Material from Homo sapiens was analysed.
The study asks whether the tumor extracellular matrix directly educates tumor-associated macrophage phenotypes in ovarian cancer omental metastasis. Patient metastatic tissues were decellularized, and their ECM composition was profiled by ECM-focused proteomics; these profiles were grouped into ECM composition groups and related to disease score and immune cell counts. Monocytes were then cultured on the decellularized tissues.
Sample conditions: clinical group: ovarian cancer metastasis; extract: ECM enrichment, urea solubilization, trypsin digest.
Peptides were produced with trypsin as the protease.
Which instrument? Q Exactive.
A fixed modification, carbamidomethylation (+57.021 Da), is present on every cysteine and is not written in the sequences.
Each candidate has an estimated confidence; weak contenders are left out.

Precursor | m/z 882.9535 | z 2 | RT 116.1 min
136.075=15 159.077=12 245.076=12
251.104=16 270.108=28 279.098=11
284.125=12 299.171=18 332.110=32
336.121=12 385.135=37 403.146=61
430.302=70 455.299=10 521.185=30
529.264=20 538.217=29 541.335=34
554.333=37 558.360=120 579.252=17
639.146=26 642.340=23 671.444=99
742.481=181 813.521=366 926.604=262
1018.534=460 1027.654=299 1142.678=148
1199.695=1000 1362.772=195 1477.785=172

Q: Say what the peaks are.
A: 430.302 = y(4), 558.360 = y(5) +Q, 671.444 = y(6) +I, 742.481 = y(7) +A, 813.521 = y(8) +A, 926.604 = y(9) +L, 1027.654 = y(10) +T, 1142.678 = y(11) +D, 1199.695 = y(12) +G, 1362.772 = y(13) +Y, 1477.785 = y(14) +D, 159.077 = b(2) +AS, 403.146 = b(4) +ED, 541.335 = y(5)-17, 270.108 = b(3)-18, 385.135 = b(4)-18, 245.076 = int ED, 251.104 = int DY-28, 279.098 = int DY, 299.171 = int IQG, 332.110 = int SED, 336.121 = int DYG, 136.075 = Imm-Y

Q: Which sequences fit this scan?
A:
  ASEDYGDTLAAIQGLLK [very high]

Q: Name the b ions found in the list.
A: b2 and b4.

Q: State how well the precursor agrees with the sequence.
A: Using the theoretical m/z of 882.9543, one obtains an error of -1.0 ppm.